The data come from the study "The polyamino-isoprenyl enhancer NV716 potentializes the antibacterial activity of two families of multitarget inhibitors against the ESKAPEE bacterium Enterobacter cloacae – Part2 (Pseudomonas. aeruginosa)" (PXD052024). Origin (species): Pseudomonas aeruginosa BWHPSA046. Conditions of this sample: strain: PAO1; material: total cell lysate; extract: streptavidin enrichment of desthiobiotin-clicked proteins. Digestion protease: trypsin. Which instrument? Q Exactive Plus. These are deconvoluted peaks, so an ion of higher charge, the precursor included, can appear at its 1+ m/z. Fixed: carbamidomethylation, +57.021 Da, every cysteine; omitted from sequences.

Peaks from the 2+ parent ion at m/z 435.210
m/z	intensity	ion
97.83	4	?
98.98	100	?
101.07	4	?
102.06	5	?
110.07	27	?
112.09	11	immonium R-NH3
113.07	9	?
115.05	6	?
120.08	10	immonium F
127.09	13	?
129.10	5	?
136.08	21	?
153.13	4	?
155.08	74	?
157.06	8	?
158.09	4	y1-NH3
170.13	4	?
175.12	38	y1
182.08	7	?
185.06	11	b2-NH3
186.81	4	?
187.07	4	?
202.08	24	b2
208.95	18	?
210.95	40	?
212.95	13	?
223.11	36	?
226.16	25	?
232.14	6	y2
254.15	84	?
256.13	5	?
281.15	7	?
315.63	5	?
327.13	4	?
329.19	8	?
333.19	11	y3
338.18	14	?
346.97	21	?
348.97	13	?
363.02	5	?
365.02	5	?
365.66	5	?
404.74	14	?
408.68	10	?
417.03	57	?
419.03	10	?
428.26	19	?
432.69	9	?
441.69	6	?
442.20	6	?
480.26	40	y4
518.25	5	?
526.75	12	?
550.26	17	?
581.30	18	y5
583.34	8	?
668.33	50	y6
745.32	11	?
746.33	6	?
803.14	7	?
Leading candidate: SNSTFTGR
ID confidence: almost certain
Formula: C35H56N12O14; Matched intensity: 22%; Bond coverage: 6 of 7; Order not fixed by the main ion series: S1-N2